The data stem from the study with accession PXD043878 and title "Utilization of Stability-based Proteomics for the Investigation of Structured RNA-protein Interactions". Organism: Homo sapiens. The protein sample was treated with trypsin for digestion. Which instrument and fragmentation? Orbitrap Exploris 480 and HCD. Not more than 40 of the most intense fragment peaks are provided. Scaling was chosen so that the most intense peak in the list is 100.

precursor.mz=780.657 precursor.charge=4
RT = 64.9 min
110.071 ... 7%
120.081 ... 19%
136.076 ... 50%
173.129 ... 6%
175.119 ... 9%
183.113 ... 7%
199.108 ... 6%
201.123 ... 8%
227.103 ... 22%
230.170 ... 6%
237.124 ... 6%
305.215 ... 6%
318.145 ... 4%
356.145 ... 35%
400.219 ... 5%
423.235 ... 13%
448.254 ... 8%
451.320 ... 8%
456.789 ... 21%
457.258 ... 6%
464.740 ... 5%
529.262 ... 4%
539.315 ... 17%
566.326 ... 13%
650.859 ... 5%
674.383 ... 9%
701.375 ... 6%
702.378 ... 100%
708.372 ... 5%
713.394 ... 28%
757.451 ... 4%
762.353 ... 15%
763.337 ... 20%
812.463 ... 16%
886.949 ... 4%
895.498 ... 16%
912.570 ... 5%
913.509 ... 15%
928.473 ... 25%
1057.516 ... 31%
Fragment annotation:
110.071 imm(H)
120.081 imm(F)
136.076 imm(Y)
305.215 cleaved tag
451.320 y1+
456.789 y5++
566.326 b3+
650.859 y9++
708.372 y10++
713.394 b4+
812.463 b5+
886.949 y13++
895.498 b6-H2O+
912.570 y5+
913.509 b6+
Best match: [+304.2071]-GFGFVTYATVEEVDAAMN[+0.9840]ARPHK[+304.2071]
Reliability: 90%
Modifications: a TMTpro tag on the N-terminus, deamidation on N18 and a TMTpro tag on K23 | Calculated mass: 3118.6043 Da | Share of listed intensity explained: 37% | Cleavages seen: 9 of 22 | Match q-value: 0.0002 | Precursor neutral mass: 3118.599 Da | Residues whose order the peaks leave open: G1-G3, Y7-V10, E11-V13, A15-N18, A19-H22